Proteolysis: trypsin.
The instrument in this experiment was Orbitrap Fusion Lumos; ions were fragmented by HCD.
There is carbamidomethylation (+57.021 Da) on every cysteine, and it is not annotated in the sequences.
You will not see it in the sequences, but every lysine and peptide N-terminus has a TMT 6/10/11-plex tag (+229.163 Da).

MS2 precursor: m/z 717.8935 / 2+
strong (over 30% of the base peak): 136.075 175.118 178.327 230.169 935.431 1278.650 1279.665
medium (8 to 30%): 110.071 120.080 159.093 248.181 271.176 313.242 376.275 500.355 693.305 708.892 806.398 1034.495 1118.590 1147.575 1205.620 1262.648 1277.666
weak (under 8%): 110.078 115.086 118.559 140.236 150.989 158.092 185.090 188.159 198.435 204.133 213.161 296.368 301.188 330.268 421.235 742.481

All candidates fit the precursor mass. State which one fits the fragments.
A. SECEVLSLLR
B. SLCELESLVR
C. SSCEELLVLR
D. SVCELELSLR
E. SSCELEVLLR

The answer is SSCELEVLLR, option E.

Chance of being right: 99%
Labelled peaks: y1-NH3 = 158.092, y1 = 175.118, cleaved tag = 230.169, y2-NH3 = 271.176, y4 = 500.355, b4 = 693.305, precursor-H2O²⁺ = 708.892, y6 = 742.481, b5 = 806.398, b6 = 935.431, b7 = 1034.495, y9 = 1118.590, b8 = 1147.575